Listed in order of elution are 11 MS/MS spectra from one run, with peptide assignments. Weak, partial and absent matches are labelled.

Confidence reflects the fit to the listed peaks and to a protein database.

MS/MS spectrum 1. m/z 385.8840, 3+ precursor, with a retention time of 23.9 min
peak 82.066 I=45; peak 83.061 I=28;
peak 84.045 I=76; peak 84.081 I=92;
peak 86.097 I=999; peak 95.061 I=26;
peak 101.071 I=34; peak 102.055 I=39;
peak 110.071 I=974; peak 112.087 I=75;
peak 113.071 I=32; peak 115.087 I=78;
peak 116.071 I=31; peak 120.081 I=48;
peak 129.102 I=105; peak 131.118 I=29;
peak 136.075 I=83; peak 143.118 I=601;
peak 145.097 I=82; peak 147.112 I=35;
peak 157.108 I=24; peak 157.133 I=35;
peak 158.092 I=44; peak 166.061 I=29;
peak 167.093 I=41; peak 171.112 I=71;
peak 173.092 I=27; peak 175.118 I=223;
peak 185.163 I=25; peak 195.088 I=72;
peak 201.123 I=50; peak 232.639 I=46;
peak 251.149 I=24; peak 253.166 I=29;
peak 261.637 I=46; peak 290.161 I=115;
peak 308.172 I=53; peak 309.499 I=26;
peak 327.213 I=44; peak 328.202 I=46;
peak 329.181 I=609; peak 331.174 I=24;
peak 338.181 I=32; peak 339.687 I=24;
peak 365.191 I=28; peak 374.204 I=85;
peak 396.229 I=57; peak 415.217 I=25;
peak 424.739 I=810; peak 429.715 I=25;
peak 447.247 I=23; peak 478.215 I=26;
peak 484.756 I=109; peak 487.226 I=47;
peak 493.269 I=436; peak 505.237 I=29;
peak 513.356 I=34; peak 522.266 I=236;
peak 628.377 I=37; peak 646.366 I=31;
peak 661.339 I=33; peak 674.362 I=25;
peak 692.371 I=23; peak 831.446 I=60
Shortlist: {"GLHGLRPSYR": 0.99}
Molecular formula: C51H82N18O13
Bonds covered: 7 of 9
Organism: Phaeodactylum tricornutum
Specificity: one end was not made by the enzyme
Ions assigned:
imm. L/I: 86.097
imm. H: 110.071
imm. R-NH3: 112.087
imm. Y: 136.075
a2: 143.118
y1-H2O: 157.108
y1-NH3: 158.092
internal HG-CO: 167.093
b2: 171.112
y1: 175.118
internal HG: 195.088
internal LH: 251.149
y4 2+: 261.637
b3-H2O: 290.161
b3: 308.172
internal GLR: 327.213
y8 3+: 329.181
y5-NH3 2+: 331.174
y2: 338.181
y5 2+: 339.687
b4: 365.191
y6 2+: 396.229
y7 2+: 424.739
y8-NH3 2+: 484.756
y8 2+: 493.269
y4-NH3: 505.237
y4: 522.266
y5-NH3: 661.339
y7-NH3: 831.446

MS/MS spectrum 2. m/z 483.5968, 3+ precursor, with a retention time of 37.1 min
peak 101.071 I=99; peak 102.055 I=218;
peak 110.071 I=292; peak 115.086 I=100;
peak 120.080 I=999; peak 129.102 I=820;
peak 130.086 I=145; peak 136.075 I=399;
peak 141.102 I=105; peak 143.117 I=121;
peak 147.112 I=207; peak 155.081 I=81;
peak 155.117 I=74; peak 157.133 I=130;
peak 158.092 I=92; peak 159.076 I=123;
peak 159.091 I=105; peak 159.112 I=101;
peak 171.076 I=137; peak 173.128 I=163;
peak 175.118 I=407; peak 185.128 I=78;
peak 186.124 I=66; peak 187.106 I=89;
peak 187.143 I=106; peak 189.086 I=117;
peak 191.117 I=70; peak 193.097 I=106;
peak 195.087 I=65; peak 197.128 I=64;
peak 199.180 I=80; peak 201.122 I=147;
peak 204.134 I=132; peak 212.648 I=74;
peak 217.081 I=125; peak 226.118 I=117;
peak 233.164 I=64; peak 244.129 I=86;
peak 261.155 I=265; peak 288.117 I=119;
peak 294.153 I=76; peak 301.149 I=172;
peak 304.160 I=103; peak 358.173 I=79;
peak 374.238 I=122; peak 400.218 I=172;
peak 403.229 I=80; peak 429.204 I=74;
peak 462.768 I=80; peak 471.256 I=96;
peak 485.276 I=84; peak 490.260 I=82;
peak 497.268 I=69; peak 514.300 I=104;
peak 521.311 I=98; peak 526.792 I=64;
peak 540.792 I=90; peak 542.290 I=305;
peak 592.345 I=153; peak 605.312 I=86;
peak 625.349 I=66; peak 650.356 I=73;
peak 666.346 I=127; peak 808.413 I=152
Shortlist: {"(cam)-KGDIAVSEAFLNK": 0.60, "KGD(cam)IAVSEAFLNK": 0.10, "another sequence or form": 0.30}
Ions assigned, assuming the first:
imm. E: 102.055
imm. F: 120.080
y1-H2O: 129.102
y1-NH3: 130.086
y1: 147.112
b3-NH3 2+: 171.076
b1: 186.124
b2-NH3: 226.118
y2-NH3: 244.129
y2: 261.155
internal SEA: 288.117
b3: 358.173
y3: 374.238
b4: 471.256
a5: 514.300
y4: 521.311
b5: 542.290
y5: 592.345
y7: 808.413

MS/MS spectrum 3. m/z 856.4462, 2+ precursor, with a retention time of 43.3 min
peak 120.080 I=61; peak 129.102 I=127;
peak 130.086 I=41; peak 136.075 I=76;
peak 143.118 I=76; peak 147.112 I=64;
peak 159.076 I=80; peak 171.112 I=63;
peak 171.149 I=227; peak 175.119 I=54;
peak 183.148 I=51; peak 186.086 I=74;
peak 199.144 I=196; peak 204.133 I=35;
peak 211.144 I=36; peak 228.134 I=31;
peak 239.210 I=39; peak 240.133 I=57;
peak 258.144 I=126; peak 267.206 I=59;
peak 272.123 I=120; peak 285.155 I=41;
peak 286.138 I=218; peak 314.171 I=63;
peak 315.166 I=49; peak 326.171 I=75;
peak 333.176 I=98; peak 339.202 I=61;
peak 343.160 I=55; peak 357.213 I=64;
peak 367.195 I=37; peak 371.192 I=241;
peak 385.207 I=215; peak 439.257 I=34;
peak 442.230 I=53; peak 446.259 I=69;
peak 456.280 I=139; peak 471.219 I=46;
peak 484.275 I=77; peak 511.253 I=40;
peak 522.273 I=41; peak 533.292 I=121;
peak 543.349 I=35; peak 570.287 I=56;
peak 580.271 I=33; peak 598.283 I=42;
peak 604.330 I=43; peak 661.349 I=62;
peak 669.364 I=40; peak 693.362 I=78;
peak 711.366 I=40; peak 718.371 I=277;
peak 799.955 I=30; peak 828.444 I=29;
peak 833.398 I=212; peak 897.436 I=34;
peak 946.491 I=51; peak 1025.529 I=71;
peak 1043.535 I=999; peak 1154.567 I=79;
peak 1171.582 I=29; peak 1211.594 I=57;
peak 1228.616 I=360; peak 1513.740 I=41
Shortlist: {"VVDGIGQPIDGGASLE(cam)K": 0.75, "another sequence or form": 0.25}
Ions assigned:
y1-H2O: 129.102
y1-NH3: 130.086
internal GI-CO: 143.118
y1: 147.112
internal AS: 159.076
internal GI: 171.112
a2: 171.149
internal PI-CO: 183.148
internal GQ: 186.086
b2: 199.144
internal PI: 211.144
internal GIG: 228.134
internal VDG: 272.123
internal DGI: 286.138
b3: 314.171
y2-H2O: 315.166
internal PID: 326.171
y2: 333.176
internal QPI: 339.202
internal DGIG: 343.160
b4: 371.192
internal VDGI: 385.207
y3: 446.259
a5: 456.280
b5: 484.275
internal PIDGGA: 511.253
y10 2+: 522.273
y4: 533.292
y5: 604.330
y6: 661.349
y7: 718.371
y8: 833.398
y10-H2O: 1025.529
y10: 1043.535
y11-NH3: 1154.567
y11: 1171.582
y12-NH3: 1211.594
y12: 1228.616
y15: 1513.740

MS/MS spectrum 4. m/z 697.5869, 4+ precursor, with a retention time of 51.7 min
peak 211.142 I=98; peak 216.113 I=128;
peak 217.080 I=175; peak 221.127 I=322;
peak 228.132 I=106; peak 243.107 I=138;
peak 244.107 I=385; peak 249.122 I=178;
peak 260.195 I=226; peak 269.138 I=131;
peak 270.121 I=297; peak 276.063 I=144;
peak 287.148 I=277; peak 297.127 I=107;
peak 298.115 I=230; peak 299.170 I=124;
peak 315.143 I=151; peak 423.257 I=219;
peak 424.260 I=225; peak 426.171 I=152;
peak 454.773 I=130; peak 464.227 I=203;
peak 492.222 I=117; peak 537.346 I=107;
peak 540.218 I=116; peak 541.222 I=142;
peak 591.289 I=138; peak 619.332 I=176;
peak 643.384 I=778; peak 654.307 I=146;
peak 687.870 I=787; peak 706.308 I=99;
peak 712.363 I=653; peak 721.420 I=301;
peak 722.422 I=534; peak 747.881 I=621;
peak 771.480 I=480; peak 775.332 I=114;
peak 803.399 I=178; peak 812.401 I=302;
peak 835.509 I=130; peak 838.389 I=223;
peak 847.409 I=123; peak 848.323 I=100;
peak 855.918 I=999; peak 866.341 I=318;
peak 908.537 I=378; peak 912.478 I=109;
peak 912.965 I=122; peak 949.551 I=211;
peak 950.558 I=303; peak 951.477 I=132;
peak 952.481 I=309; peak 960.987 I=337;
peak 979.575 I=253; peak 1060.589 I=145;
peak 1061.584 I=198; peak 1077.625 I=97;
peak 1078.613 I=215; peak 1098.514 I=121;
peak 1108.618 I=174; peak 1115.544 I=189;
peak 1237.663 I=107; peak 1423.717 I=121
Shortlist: {"FTGWVDC(cam)PLSEAGEEEAHKGGQLLR with an M+1 precursor": 0.99}
Molecular formula: C121H184N34O40S
Bonds covered: 15 of 24
Organism: Phaeodactylum tricornutum
Ions assigned:
internal PL: 211.142
internal GW-CO: 216.113
internal SE: 217.080
a2: 221.127
internal GGQ: 243.107
internal GW: 244.107
b2: 249.122
internal DC(cam): 276.063
internal GQL: 299.170
y8 2+: 454.773
a4: 464.227
b4: 492.222
b5: 591.289
y11 2+: 619.332
y6: 643.384
b6: 706.308
y13 2+: 712.363
y14 2+: 747.881
y7: 771.480
y15-H2O 2+: 803.399
y15 2+: 812.401
y16-NH3 2+: 847.409
y16 2+: 855.918
b7: 866.341
y8: 908.537
y18-NH3 2+: 952.481
y18 2+: 960.987
y9: 979.575
y20 2+: 1098.514
y10: 1108.618
y11: 1237.663
y13: 1423.717

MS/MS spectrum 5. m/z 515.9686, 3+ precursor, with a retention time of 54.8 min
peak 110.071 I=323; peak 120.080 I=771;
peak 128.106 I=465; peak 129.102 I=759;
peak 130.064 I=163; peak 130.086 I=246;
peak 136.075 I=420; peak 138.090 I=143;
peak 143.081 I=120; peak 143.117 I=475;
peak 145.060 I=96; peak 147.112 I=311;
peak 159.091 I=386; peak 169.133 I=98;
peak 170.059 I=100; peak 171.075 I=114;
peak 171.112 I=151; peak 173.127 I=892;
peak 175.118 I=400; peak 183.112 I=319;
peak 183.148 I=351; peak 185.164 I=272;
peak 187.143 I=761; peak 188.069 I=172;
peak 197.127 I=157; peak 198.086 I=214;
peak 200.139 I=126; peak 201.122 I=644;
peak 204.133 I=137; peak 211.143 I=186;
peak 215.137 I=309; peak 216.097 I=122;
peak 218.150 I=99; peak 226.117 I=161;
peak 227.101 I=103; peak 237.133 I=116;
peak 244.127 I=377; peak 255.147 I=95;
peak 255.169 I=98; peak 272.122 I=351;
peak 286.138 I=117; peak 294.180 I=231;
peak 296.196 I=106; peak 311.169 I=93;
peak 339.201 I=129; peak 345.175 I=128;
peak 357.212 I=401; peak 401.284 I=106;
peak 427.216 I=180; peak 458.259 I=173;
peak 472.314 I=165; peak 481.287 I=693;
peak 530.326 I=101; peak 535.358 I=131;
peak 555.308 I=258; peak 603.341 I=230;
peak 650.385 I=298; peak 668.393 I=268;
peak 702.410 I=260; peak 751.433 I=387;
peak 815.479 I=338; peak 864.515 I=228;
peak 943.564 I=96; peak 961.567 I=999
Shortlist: {"VTLN(deam)GVPLTDKIFK": 0.90}
Molecular formula: C72H120N16O21
Bonds covered: 9 of 13
Organism: Phaeodactylum tricornutum
Ions assigned:
imm. F: 120.080
y1-H2O: 129.102
y1-NH3: 130.086
y1: 147.112
a2: 173.127
b2-H2O: 183.112
b2: 201.122
y3 2+: 204.133
internal N(deam)GV: 272.122
internal LN(deam)G: 286.138
y2: 294.180
b3-H2O: 296.196
internal TDK: 345.175
internal DKI: 357.212
internal PLTD: 427.216
internal LTDK: 458.259
y8 2+: 481.287
y4: 535.358
internal PLTDK: 555.308
y5: 650.385
internal PLTDKI: 668.393
y6: 751.433
y7: 864.515
y8-H2O: 943.564
y8: 961.567

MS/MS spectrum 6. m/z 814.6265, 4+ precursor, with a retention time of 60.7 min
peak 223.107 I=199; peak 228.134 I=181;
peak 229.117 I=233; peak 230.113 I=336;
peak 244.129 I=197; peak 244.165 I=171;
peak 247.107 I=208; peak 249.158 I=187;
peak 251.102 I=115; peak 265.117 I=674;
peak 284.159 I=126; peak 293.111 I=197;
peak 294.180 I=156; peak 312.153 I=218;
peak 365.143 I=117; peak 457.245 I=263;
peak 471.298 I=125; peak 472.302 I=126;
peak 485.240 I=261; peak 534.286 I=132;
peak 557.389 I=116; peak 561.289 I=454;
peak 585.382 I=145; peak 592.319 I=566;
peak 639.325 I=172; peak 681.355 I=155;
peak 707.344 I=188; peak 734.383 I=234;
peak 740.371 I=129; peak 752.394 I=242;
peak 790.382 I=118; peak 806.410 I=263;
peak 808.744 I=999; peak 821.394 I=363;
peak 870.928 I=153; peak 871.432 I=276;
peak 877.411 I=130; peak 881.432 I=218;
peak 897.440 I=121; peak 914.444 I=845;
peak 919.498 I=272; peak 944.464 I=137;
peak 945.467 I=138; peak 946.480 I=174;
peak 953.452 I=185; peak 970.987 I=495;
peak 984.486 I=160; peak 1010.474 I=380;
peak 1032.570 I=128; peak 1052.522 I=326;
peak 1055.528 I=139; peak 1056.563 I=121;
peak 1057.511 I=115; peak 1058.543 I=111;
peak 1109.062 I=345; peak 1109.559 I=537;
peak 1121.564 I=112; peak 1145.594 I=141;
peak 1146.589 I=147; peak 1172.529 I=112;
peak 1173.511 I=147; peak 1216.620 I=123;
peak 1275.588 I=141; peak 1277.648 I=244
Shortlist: {"EYPDVTFC(cam)TVHPGWADTPAVEEAFGDSKK with an M+2 precursor": 0.90}
Molecular formula: C146H209N35O48S
Bonds covered: 9 of 28
Organism: Phaeodactylum tricornutum
Ions assigned:
a2: 265.117
b2: 293.111
internal PDV: 312.153
y5: 534.286
y12 2+: 639.325
y6: 681.355
y7-H2O: 734.383
y7: 752.394
y8: 881.432
y9: 1010.474
y10: 1109.559
y21 2+: 1121.564
y12: 1277.648

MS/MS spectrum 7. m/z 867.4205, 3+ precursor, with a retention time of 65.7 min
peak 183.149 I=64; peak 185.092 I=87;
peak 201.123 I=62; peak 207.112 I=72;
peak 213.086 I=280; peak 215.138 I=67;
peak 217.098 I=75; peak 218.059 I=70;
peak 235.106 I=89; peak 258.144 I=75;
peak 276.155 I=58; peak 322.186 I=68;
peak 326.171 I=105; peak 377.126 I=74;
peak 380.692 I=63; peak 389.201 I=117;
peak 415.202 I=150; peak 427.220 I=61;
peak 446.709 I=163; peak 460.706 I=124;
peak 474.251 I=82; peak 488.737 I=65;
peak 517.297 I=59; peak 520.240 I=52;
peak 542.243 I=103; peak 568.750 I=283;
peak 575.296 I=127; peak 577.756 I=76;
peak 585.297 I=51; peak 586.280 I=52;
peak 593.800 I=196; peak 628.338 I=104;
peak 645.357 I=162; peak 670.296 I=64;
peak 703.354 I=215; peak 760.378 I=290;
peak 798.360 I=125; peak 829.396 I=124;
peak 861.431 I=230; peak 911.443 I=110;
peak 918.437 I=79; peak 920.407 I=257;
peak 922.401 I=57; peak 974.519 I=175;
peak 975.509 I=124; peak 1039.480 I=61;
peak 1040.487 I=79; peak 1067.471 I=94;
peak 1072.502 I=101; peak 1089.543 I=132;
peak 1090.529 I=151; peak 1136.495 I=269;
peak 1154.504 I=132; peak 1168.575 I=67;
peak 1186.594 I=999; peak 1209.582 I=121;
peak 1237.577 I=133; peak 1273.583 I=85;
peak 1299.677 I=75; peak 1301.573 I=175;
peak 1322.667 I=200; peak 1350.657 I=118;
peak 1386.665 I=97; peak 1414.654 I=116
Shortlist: {"(cam)-M(ox)RLTQGC(cam)FSFLPDLTDQQIEK": 0.70, "another sequence or form": 0.30}
Ions assigned:
internal PD-CO: 185.092
internal FS-CO: 207.112
internal PD: 213.086
internal LT: 215.138
internal FS-H2O: 217.098
internal GC(cam): 218.059
internal FS: 235.106
y2-H2O: 258.144
y2: 276.155
internal LPD: 326.171
b6 2+: 380.692
internal PDLT: 427.220
b7 2+: 460.706
b3: 474.251
y4: 517.297
internal PDLTD: 542.243
b9-H2O 2+: 568.750
b4: 575.296
b9 2+: 577.756
y10 2+: 593.800
y5: 645.357
b5: 703.354
b6: 760.378
y7: 861.431
b7: 920.407
y8: 974.519
a8: 1039.480
a8 iso1: 1040.487
b8: 1067.471
y9-NH3: 1072.502
y9: 1089.543
b9-H2O: 1136.495
b9: 1154.504
y10-H2O: 1168.575
y10: 1186.594
b10-CH4SO: 1237.577
a10: 1273.583
y11: 1299.677
b10: 1301.573
b11-CH4SO: 1350.657
a11: 1386.665
b11: 1414.654

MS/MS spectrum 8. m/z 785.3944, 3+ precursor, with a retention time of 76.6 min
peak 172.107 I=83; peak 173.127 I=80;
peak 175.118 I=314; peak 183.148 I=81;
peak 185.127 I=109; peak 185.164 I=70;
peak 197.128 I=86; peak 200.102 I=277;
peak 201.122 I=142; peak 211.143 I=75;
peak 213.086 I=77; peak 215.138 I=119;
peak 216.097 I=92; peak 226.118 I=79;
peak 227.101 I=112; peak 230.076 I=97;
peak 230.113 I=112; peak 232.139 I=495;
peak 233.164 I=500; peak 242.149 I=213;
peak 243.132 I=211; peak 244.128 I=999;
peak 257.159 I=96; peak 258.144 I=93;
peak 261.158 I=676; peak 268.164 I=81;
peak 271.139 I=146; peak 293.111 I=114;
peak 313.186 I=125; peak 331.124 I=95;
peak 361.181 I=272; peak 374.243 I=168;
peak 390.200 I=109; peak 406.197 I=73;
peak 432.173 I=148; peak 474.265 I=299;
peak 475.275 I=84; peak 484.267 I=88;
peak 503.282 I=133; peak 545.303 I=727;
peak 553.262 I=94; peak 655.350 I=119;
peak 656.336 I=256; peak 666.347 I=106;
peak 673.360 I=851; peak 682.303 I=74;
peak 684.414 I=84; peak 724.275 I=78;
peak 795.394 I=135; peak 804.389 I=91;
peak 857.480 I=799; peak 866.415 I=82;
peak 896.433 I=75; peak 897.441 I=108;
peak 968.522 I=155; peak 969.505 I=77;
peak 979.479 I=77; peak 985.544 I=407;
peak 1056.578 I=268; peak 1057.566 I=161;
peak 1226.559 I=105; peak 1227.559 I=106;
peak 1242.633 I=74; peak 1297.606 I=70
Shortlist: {"IFLEYETTNDAAQAIQALEGR with an M+1 precursor": 0.99}
Molecular formula: C103H161N27O36
Bonds covered: 17 of 20
Organism: Phaeodactylum tricornutum
Ions assigned:
internal AQ-CO: 172.107
y1: 175.118
internal AI: 185.127
internal AQ: 200.102
internal LE-CO: 215.138
internal TN: 216.097
internal ND: 230.076
y2: 232.139
a2: 233.164
internal IQ: 242.149
internal LE: 243.132
b2: 261.158
internal AAQ: 271.139
internal EY: 293.111
internal QAI: 313.186
internal TND: 331.124
y3: 361.181
b3: 374.243
internal FLE: 390.200
internal LEY: 406.197
internal TTND: 432.173
y4: 474.265
y9-H2O 2+: 484.267
b4: 503.282
y5: 545.303
internal FLEY: 553.262
y6-H2O: 655.350
y6-NH3: 656.336
b5: 666.347
y6: 673.360
b6: 795.394
y8: 857.480
b7: 896.433
b7 iso1: 897.441
y9-NH3: 968.522
b8-H2O: 979.479
y9: 985.544
y10: 1056.578
b10: 1226.559
b10 iso1: 1227.559
y12: 1242.633
b11: 1297.606

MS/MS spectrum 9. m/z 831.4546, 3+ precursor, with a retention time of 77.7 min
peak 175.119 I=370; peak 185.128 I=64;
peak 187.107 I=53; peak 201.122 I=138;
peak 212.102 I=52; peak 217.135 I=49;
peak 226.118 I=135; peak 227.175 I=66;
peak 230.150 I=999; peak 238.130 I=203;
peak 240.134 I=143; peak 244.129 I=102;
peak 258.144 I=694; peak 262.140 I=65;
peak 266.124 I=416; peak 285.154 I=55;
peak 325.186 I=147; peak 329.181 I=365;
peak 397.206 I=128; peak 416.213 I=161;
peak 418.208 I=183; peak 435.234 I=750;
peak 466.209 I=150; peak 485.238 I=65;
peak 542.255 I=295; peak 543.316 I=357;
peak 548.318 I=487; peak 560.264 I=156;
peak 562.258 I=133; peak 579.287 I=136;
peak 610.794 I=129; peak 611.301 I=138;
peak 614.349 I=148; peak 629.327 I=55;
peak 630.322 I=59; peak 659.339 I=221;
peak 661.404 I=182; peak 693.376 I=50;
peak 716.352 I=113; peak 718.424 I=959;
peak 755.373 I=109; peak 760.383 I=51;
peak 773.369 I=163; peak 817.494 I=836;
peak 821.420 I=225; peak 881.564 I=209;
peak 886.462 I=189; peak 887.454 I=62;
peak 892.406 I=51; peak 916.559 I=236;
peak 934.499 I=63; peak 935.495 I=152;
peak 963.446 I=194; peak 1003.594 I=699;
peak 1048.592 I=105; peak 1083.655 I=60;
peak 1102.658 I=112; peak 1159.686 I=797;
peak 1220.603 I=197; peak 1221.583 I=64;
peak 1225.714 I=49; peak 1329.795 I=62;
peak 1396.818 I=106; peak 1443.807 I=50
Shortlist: {"(cam)-TVASSGVGGLYNGIGVSVVGIIPYR": 0.75, "another sequence or form": 0.25}
Ions assigned:
y1: 175.119
internal VS: 187.107
internal SGV-H2O: 226.118
internal II: 227.175
a2: 230.150
b2-H2O: 240.134
internal SGV: 244.129
b2: 258.144
internal NGI: 285.154
b3: 329.181
b4: 416.213
y3-NH3: 418.208
y3: 435.234
b5-H2O: 485.238
b6-H2O: 542.255
y10-NH3 2+: 543.316
y4: 548.318
b6: 560.264
b7: 659.339
y5: 661.404
b8: 716.352
y6: 718.424
b9-H2O: 755.373
b9: 773.369
y7: 817.494
b10: 886.462
y8: 916.559
y9: 1003.594
y10: 1102.658
y11: 1159.686
b13: 1220.603
y13: 1329.795

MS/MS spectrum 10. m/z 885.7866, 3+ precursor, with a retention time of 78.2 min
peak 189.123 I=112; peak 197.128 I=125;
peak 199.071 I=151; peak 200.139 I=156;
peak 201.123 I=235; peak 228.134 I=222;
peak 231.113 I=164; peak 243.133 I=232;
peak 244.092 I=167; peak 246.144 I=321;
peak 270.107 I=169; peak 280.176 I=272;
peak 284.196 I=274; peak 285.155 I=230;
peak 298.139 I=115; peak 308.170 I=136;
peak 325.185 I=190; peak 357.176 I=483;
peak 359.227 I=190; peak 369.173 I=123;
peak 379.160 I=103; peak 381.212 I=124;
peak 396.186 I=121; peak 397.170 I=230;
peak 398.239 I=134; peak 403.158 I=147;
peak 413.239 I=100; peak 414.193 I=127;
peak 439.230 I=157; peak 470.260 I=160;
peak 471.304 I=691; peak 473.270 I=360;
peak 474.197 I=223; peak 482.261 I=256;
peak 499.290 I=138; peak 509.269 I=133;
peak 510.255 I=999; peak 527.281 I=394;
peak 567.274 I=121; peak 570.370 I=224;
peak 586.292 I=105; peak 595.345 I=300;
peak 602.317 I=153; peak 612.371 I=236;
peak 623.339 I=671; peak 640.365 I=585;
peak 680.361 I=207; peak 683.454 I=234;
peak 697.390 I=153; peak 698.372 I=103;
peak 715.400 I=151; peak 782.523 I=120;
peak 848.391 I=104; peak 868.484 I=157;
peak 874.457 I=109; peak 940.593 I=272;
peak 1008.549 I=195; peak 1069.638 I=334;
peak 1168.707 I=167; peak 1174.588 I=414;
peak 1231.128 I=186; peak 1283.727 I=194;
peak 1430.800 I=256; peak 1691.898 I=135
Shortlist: {"GDFTAFPVQNFFDVEGTVIVPAKR with an M+1 precursor": 0.35, "GDFTAFPVQN(deam)FFDVEGTVIVPAKR": 0.30, "GDFTAFPVQ(deam)NFFDVEGTVIVPAKR": 0.20}
Organism: Phaeodactylum tricornutum
Ions assigned, assuming the first:
internal PVQ: 325.185
b4-H2O: 403.158
internal PVQN: 439.230
y4: 471.304
b5-H2O: 474.197
y5: 570.370
y6: 683.454
y7: 782.523
y9: 940.593
y18 2+: 1008.549
y10: 1069.638
y11: 1168.707
y12: 1283.727
y13: 1430.800
y15: 1691.898

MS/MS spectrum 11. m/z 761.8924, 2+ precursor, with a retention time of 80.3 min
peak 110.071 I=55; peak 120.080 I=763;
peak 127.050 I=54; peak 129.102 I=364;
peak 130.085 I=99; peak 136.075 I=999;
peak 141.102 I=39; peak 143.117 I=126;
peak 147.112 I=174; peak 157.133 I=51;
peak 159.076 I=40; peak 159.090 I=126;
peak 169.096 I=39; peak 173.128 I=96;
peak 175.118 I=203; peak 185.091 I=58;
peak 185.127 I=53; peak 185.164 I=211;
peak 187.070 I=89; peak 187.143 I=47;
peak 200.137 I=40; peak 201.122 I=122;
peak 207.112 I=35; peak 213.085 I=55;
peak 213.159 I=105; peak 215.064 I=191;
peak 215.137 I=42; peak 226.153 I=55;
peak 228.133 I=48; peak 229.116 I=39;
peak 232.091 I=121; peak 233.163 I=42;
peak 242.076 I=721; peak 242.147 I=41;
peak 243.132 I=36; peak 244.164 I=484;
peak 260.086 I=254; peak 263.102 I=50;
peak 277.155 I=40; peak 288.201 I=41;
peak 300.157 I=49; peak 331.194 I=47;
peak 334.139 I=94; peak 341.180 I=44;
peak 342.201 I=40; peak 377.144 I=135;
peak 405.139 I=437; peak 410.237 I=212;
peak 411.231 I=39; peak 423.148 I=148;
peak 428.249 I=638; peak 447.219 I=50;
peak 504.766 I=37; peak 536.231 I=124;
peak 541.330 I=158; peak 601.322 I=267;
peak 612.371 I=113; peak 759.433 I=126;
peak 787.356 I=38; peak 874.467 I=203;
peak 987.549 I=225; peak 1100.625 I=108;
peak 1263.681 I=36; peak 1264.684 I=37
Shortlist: {"(cam)-DSYLLDFALPSPK": 0.65, "D(cam)SYLLDFALPSPK": 0.10, "another sequence or form": 0.25}
Ions assigned, assuming the first:
imm. F: 120.080
y1-H2O: 129.102
y1-NH3: 130.085
imm. Y: 136.075
y1: 147.112
internal AL-CO: 157.133
internal PS: 185.091
internal AL: 185.127
internal LD-CO: 201.122
y2-H2O: 226.153
internal LD: 229.116
a2: 232.091
b2-H2O: 242.076
y2: 244.164
b2: 260.086
internal DF: 263.102
internal YL: 277.155
y3: 331.194
internal DFA: 334.139
internal LLD: 342.201
b3-H2O: 405.139
y4-H2O: 410.237
b3: 423.148
y4: 428.249
internal LDFA: 447.219
b4: 536.231
y5: 541.330
y6: 612.371
y7: 759.433
y8: 874.467
y9: 987.549
y10: 1100.625
y11: 1263.681
y11 iso1: 1264.684

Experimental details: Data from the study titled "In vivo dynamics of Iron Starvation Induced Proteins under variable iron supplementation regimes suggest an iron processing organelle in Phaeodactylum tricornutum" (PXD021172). Taxonomy: Phaeodactylum tricornutum. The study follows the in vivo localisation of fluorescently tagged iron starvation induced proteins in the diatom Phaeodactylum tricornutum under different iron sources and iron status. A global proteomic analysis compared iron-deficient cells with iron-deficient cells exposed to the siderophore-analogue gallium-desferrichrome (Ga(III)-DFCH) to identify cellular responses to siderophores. The sample: material: cells. For digestion, trypsin was used. The instrument was Q Exactive Plus.